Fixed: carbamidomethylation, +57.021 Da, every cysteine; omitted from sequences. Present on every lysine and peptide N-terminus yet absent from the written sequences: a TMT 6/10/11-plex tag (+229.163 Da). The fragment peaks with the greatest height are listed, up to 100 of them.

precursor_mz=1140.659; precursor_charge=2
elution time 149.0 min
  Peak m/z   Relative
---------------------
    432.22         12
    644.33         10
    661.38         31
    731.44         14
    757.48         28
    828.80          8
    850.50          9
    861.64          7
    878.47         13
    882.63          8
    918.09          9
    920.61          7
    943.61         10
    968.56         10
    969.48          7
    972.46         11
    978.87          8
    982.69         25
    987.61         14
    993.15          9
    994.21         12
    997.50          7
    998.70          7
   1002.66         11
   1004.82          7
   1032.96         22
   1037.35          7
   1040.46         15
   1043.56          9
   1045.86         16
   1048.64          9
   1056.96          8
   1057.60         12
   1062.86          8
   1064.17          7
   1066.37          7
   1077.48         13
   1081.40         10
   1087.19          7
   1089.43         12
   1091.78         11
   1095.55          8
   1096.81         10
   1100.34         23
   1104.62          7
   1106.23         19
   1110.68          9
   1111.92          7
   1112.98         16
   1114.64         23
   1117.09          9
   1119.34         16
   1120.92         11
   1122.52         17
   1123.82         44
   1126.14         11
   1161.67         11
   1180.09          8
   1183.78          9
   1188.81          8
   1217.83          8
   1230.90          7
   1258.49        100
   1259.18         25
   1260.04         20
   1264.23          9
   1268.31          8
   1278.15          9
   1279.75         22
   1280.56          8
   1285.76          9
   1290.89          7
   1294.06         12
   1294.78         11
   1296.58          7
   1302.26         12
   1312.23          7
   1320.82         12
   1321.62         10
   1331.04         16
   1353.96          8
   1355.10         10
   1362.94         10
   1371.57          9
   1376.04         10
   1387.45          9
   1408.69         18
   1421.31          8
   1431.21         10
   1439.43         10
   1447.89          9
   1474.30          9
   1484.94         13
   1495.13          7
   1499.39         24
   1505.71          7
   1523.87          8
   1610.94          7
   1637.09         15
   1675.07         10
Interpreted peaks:
mz,ion
432.22,b2+
644.33,b4+
757.48,b5+
882.63,y5+
968.56,b8-H2O+
969.48,b8-H2O+ iso1
982.69,y16++
1057.60,b9+
1110.68,y7+
1285.76,b11+
1294.78,y9+
1505.71,y12-H2O+
1523.87,y12+
1637.09,y13+
Rank 1: SDVLLGTAALDIYETLK (prob. 0.90)
Modified residues: only the fixed ones
Formula: C98[13C]8H176N20[15N]2O32
Calculated monoisotopic mass: 2279.3030 Da
Intensity explained: 13%
Cleavages seen: 9 of 16
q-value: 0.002
From protein: E3 ubiquitin-protein ligase Itchy homolog (ITCH, Q96J02)
Location: 91-107
Species: Homo sapiens

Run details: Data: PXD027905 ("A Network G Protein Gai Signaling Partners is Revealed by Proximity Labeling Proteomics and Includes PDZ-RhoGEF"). Origin (species): Homo sapiens. The peptides come from proteins digested with trypsin. Mass spectrometer Orbitrap Fusion, fragmentation CID. Fragments were measured at unit resolution, so match them within 0.5 m/z.